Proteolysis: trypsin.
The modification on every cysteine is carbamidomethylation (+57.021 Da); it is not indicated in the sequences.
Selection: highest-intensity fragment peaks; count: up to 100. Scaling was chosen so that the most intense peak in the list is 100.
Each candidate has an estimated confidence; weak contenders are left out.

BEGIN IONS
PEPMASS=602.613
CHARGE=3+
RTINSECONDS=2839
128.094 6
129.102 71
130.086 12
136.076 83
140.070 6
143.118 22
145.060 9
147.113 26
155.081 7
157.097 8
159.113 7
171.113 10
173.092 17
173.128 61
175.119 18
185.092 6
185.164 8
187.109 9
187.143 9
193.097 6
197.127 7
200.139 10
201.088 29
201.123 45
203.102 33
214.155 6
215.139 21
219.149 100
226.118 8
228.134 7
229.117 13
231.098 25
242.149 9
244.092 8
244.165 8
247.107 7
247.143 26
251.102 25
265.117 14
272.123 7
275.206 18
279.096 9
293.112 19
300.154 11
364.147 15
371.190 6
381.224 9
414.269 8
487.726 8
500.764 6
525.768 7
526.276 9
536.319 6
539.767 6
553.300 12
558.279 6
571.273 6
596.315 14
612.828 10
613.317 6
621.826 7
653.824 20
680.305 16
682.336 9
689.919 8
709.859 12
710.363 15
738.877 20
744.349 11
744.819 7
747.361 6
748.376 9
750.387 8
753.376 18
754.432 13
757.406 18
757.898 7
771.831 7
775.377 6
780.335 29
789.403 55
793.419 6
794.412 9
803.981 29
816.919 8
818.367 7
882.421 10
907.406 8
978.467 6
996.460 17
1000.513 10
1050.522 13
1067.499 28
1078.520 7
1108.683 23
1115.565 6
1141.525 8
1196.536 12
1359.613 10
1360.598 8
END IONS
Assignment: FVAEYEANEAEYDKK, 99%
PTMs: none
Explained intensity: 36%
Bonds covered: 12 of 14
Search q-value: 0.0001
Residues whose order the peaks leave open: F1-V2, Y12-D13
Matched peaks: y1 = 147.113; y2 = 275.206; y4 = 553.300; y5 = 682.336; y6 = 753.376; y7 = 882.421; y8 = 996.460; y9 = 1067.499; y10 = 1196.536; y11 = 1359.613; y11++ = 680.305; y12++ = 744.819; y13++ = 780.335; b2 = 247.143; y1-H2O = 129.102; y1-NH3 = 130.086; y3-NH3++ = 187.109; y13-NH3++ = 771.831; a2 = 219.149; VAE internal = 300.154; AEY internal = 364.147; immonium Y = 136.076